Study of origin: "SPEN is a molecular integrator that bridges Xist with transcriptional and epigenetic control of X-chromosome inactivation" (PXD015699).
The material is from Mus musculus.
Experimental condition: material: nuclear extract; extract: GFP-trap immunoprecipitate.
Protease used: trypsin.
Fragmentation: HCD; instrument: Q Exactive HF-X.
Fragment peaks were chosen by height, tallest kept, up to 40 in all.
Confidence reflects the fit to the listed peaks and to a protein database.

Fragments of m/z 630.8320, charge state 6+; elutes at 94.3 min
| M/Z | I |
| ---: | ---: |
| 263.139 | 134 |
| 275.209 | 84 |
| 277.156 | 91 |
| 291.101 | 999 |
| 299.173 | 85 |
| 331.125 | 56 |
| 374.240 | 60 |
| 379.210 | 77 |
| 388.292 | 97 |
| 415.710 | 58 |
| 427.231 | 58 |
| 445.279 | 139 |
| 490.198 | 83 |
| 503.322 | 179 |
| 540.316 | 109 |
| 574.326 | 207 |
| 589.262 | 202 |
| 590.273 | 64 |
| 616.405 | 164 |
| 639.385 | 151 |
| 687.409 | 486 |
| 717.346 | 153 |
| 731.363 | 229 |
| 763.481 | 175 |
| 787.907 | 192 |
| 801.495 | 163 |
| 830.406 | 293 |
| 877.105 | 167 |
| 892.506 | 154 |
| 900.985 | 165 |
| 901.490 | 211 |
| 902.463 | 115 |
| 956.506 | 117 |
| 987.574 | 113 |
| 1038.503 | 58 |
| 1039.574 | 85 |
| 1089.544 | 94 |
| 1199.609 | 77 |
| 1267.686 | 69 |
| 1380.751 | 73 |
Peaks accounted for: 275.209 [y2 +KK], 388.292 [y3 +L], 503.322 [y4 +D], 616.405 [y5 +L], 763.481 [y6 +F], 892.506 [y7 +E], 1039.574 [y8 +F], 1267.686 [y10 +DI], 1380.751 [y11 +L], 900.985 [y14++ +PWH], 263.139 [b2 +YV], 731.363 [b14++], 787.907 [b15++ +I], 956.506 [y15-H2O++], 901.490 [y14++ isotope]
Potential peptides:
1. YVDQGGNKRPGAFAIYLEPWHLDIFEFLDLKK (confidence 0.90)
Modified residues: none; Molecular formula: C180H263N43O47; Share of listed intensity explained: 34%; Bond coverage: 13 of 31; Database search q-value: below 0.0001; Species: Mus musculus; Neutral mass: 3778.948 Da
Likely co-fragmented peptide: LANPLYTEWILEAVQK, charge 3, m/z 630.01; its peaks: 299.173 [b3], 374.240 [y3], 445.279 [y4], 902.463 [b8]